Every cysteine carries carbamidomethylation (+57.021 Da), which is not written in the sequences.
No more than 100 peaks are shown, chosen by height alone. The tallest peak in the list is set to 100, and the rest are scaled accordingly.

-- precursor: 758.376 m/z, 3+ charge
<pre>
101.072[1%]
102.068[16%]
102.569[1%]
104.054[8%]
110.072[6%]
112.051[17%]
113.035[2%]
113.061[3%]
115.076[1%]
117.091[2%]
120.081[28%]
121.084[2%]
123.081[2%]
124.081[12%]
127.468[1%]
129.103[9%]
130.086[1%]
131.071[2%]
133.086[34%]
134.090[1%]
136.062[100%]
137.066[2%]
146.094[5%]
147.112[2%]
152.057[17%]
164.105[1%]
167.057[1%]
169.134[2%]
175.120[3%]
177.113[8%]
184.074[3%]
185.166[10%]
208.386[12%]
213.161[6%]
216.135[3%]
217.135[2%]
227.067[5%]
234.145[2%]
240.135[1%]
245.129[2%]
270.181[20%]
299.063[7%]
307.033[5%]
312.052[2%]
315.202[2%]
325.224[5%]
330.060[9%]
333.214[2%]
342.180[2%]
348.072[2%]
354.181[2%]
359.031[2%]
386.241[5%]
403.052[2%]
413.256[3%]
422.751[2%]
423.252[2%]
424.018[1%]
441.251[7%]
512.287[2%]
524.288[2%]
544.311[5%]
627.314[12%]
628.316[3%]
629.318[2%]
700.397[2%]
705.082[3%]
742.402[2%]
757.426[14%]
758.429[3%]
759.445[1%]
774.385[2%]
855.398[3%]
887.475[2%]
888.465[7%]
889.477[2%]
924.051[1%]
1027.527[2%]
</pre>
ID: VLGMPPFVADFLMGGVS[Phospho]AAVSK
Estimated confidence: 95%
Chemical formula: C101H162N23O30PS2
Share of listed intensity explained: 30%
Bonds covered: 8 of 21
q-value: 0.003
Protein's organism: Neurospora crassa
Neutral mass: 2272.106 Da
Residues whose order the peaks leave open: V1-L2, M4-F7, V8-D10, F11-M13, G14-A19
Peaks accounted for:
104.05 M immonium
120.08 F immonium
121.08 F immonium+i
129.10 y1-H2O
130.09 y1-NH3
147.11 y1
185.17 a2
213.16 b2
216.14 y2-H2O
234.15 y2
270.18 b3
315.20 y3-H2O
333.21 y3
342.18 int. PPF
386.24 y4-H2O
441.25 int. PPFV
512.29 int. PPFVA
544.31 y6-H3PO4
627.31 int. PPFVAD
628.32 int. PPFVAD+i
629.32 int. PPFVAD+2i
700.40 y8-H3PO4
742.40 b7
855.40 y9
888.47 y10-H3PO4
1027.53 b10

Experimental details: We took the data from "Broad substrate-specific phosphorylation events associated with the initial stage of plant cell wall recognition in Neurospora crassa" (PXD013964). The sample derives from Neurospora crassa. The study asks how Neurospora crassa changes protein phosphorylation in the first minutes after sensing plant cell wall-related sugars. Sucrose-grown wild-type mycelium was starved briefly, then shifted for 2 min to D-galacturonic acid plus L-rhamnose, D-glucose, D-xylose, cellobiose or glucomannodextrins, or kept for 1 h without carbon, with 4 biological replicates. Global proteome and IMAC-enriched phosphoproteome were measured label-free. The digest was prepared with trypsin. The measurements were made on Q Exactive.